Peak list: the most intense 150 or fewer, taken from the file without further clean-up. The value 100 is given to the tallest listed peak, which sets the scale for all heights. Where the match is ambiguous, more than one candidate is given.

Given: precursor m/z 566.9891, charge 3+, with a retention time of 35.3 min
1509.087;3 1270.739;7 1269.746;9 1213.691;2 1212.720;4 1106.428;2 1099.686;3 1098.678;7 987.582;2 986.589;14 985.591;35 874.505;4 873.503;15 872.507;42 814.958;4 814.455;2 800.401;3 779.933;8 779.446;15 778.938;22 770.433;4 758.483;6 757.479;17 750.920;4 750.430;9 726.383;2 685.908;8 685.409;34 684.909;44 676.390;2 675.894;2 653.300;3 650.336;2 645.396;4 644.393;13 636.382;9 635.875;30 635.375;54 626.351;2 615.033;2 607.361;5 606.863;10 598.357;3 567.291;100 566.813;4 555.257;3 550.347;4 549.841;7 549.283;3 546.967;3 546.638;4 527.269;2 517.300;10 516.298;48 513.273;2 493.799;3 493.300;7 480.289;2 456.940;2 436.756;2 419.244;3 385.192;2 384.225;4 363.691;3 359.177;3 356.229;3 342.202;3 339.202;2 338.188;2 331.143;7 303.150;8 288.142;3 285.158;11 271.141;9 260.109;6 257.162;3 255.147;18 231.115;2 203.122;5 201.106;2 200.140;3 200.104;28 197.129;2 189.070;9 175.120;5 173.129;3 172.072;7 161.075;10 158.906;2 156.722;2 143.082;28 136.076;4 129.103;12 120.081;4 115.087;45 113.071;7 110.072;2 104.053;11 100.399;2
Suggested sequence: AAGMVGNLLDLKPLMR (99%)
Modifications: none
Molecular formula: C74H131N21O20S2
Calculated monoisotopic mass: 1697.9321 Da
Precursor mass error: +7.9 ppm
Bond coverage: 14 of 15
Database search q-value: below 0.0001
Taxon: Acididesulfobacillus acetoxydans
Neutral mass: 1697.945 Da
Residues whose order the peaks leave open: L14-M15
Assigned peaks: 104.053: imm. M, 115.087: a2, 143.082: b2, 161.075: internal GM-CO, 172.072: internal GN, 175.120: y1, 189.070: internal GM, 200.104: b3, 201.106: b3 isotope, 203.122: internal MV-CO, 231.115: internal MV, 260.109: internal AGM, 271.141: internal VGN, 285.158: internal GNL, 288.142: internal GMV, 303.150: a4, 331.143: b4, 342.202: internal LLD, 359.177: internal AGMV, 384.225: internal VGNL, 419.244: y3, 436.756: y7++, 493.300: y8++, 493.799: y8++ isotope, 516.298: y4, 517.300: y4 isotope, 549.841: y9++, 550.347: y9++ isotope, 606.863: y10++, 607.361: y10++ isotope, 635.375: y11++, 635.875: y11++ isotope, 636.382: y11++ 2nd isotope, 644.393: y5, 645.396: y5 isotope, 676.390: y12-NH3++, 684.909: y12++, 685.409: y12++ isotope, 685.908: y12++ 2nd isotope, 750.430: y13++, 757.479: y6, 758.483: y6 isotope, 770.433: y14-NH3++, 778.938: y14++, 779.446: y14++ isotope, 814.455: y15++, 814.958: y15++ isotope, 872.507: y7, 873.503: y7 isotope, 874.505: y7 2nd isotope, 985.591: y8, 986.589: y8 isotope, 1098.678: y9, 1099.686: y9 isotope, 1212.720: y10, 1269.746: y11, 1270.739: y11 isotope

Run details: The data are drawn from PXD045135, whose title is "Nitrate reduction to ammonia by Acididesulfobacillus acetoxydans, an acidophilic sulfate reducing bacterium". Biological source: Acididesulfobacillus acetoxydans. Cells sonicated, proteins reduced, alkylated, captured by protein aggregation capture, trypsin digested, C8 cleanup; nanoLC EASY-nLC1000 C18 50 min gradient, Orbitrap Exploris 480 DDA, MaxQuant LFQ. Sample conditions: strain: DSM 29876; material: cells; medium: anoxic basal medium with glycerol and yeast extract; time: mid-exponential phase; treatment: sulfate as electron acceptor (20 mM sulfate). Proteins were subjected to digestion with trypsin. MS2 spectra: HCD, acquired on Orbitrap Exploris 480.